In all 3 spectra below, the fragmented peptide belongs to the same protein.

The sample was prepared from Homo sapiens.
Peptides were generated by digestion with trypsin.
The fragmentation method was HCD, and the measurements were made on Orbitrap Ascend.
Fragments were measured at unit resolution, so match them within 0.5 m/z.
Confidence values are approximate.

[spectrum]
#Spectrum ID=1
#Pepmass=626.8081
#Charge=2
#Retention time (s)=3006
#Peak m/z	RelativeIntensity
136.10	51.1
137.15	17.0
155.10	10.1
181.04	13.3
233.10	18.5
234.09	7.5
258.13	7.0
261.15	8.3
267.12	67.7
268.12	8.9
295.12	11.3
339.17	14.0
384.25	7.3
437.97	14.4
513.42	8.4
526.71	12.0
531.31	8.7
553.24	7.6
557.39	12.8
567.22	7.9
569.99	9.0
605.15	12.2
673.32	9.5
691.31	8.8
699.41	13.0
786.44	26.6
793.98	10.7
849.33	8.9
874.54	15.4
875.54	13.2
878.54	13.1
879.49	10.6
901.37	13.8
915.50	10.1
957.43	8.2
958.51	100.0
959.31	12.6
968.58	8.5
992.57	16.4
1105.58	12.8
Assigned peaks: 155.10: y1, 339.17: y3, 557.39: y5, 699.41: y7, 786.44: y8, 901.37: y9, 958.51: y10, 1105.58: y11, 553.24: y11^2, 295.12: b2, 267.12: a2, 957.43: a10
Candidate sequences:
- FFGDSAASMAIK(+8.01) | 99%

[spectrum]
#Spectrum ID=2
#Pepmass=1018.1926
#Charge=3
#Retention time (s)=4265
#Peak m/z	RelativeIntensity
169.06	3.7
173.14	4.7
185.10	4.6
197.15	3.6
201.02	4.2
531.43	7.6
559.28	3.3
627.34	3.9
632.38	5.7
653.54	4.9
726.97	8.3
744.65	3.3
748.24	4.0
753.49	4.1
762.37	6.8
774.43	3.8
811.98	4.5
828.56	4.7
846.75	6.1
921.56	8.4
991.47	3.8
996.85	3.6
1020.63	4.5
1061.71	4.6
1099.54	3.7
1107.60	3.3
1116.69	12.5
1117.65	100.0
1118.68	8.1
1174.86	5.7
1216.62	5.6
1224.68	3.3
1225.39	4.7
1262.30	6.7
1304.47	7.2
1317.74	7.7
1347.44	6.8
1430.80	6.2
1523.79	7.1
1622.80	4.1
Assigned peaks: 185.10: y1, 627.34: y5, 774.43: y6, 921.56: y7, 1020.63: y8, 1117.65: y9, 559.28: y9^2, 1216.62: y10, 1317.74: y11, 1430.80: y12, 991.47: b9, 726.97: b13^2, 1523.79: b14, 762.37: b14^2, 1622.80: b15, 811.98: b15^2, 1099.54: y9-H2O, 753.49: b14-H2O^2, 173.14: a2, 1118.68: y9 13C
Candidate sequences:
- SLAEDFAEQPIK(+8.01)DAVITVPVFFNQAER(+10.01) | 99%

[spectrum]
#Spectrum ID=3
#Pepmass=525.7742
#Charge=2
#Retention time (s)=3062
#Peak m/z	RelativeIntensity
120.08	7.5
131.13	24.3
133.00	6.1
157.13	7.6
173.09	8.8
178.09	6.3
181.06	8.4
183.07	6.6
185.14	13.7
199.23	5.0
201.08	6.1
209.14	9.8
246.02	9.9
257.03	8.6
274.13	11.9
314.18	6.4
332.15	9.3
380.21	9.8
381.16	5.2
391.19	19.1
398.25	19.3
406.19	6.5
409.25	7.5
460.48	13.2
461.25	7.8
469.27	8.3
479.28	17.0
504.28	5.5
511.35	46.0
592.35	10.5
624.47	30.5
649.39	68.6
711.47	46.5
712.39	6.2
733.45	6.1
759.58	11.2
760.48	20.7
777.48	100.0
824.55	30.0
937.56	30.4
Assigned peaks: 185.14: y1, 332.15: y2, 479.28: y3, 592.35: y4, 649.39: y5, 777.48: y6, 937.56: y7, 469.27: y7^2, 274.13: b2, 314.18: y2-H2O, 760.48: y6-NH3, 246.02: a2, 120.08: immonium F
Candidate sequences:
- LC(+57.02)QGLFFR(+10.01) | 99%

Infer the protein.
Hypoxia up-regulated protein 1 (HYOU1, Q9Y4L1).

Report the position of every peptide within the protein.
FFGDSAASMAIK (80-91), SLAEDFAEQPIKDAVITVPVFFNQAER (159-185), LCQGLFFR (804-811).

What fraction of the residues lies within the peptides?
Covered residues: 47/999 (5%).